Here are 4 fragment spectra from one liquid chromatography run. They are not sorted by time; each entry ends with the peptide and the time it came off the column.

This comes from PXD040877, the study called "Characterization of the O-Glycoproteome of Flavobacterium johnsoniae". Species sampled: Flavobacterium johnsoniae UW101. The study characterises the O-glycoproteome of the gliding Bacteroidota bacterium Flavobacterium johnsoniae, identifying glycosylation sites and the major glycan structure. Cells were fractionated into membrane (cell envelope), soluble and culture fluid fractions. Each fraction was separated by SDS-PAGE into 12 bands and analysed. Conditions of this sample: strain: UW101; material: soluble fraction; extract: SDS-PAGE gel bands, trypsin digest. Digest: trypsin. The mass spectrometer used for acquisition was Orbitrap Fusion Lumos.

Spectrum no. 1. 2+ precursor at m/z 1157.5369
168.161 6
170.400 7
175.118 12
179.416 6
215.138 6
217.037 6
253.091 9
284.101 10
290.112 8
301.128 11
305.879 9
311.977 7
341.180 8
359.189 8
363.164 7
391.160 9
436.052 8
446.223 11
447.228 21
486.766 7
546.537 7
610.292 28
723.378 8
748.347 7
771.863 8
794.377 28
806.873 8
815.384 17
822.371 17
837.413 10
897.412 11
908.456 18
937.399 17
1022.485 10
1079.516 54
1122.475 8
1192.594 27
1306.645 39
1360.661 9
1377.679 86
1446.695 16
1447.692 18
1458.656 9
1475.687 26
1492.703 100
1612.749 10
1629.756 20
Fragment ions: 175.118 (y1), 215.138 (b2), 253.091 (int(HN(deam))), 301.128 (int(YH)), 341.180 (b4-H2O), 359.189 (b4), 447.228 (y4), 610.292 (y5), 723.378 (y6), 794.377 (a7), 806.873 (y15-NH3++), 815.384 (y15++), 822.371 (b7), 837.413 (y7), 908.456 (y8), 937.399 (b8), 1022.485 (y9), 1079.516 (y10), 1122.475 (b10), 1192.594 (y11), 1306.645 (y12), 1360.661 (y13-NH3), 1377.679 (y13), 1475.687 (y14-NH3), 1492.703 (y14), 1612.749 (y15-NH3), 1629.756 (y15)
ID: LTGSYYHN(deam)ANLGNANIYSANR
Estimated confidence: secure, 99%
Competing matches: nothing close
Elution time: 30.6 minutes

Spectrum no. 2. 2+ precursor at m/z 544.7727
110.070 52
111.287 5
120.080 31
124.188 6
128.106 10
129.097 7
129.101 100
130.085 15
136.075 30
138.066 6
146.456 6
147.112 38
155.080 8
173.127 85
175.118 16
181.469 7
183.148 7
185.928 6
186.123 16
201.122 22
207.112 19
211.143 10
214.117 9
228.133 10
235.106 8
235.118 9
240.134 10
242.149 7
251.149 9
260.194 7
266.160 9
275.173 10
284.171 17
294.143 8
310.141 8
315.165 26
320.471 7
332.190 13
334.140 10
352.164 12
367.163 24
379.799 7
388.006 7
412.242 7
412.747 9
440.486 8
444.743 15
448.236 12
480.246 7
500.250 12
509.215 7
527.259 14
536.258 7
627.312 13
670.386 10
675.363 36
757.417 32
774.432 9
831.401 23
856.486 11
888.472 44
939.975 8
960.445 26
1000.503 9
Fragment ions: 120.080 (F immonium), 129.101 (y1-H2O), 130.085 (y1-NH3), 147.112 (y1), 240.134 (b2-H2O), 310.141 (y2), 315.165 (b3), 334.140 (int(EGF)), 352.164 (int(GFF)), 367.163 (y3), 480.246 (y4), 536.258 (precursor-NH3++), 627.312 (y5), 831.401 (y7), 960.445 (y8)
ID: KEGFFIGM(diox)K
Estimated confidence: probable, 90%
Competing matches: nothing close
Elution time: 26.3 minutes

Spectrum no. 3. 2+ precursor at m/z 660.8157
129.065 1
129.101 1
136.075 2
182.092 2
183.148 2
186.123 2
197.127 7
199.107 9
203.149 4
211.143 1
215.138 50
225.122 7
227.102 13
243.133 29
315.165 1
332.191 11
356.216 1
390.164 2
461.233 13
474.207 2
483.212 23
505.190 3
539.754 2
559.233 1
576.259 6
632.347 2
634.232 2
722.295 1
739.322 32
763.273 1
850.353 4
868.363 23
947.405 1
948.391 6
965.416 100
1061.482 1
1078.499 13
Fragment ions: 136.075 (Y immonium), 183.148 (int(LP-CO)), 186.123 (y1-NH3), 199.107 (int(PE-CO)), 203.149 (y1), 211.143 (int(LP)), 215.138 (a2), 225.122 (b2-H2O), 227.102 (int(PE)), 243.133 (b2), 315.165 (y2-NH3), 332.191 (y2), 356.216 (b3), 390.164 (int(PEY)), 461.233 (y3), 474.207 (y7-H2O++), 483.212 (y7++), 505.190 (int(PEYD)), 539.754 (y8++), 559.233 (y4-NH3), 576.259 (y4), 634.232 (int(PEYDE)), 722.295 (y5-NH3), 739.322 (y5), 763.273 (int(PEYDEE)), 850.353 (y6-H2O), 868.363 (y6), 947.405 (y7-H2O), 948.391 (y7-NH3), 965.416 (y7), 1061.482 (y8-NH3), 1078.499 (y8)
ID: EILPEYDEER(me2)
Estimated confidence: probable, 90%
Competing matches: nothing close
Elution time: 32.1 minutes

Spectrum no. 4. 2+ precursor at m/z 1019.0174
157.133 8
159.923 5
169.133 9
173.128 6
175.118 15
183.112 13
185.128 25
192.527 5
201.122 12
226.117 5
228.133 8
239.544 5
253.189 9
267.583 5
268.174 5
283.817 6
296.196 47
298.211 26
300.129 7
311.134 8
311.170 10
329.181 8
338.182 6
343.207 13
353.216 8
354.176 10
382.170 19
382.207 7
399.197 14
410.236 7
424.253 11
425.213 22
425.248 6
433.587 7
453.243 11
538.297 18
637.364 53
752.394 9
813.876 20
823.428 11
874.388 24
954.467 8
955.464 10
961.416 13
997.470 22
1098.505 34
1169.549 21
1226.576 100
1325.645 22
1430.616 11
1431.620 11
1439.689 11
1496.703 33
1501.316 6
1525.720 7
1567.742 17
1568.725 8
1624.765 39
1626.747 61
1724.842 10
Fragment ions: 173.128 (a2), 175.118 (y1), 183.112 (b2-H2O), 201.122 (b2), 228.133 (int(VGA)), 296.196 (b3-H2O), 300.129 (int(GAGN)), 329.181 (int(VGAT)), 338.182 (y2), 425.213 (y3), 538.297 (y4), 637.364 (y5), 752.394 (y6), 823.428 (y7), 997.470 (y8), 1169.549 (y10), 1226.576 (y11), 1325.645 (y12), 1439.689 (y13), 1496.703 (y14), 1567.742 (y15), 1624.765 (y16)
ID: VTIVGAGNVGATC(pam)ADVISYR
Estimated confidence: probable, 90%
Competing matches: nothing close
Elution time: 36.2 minutes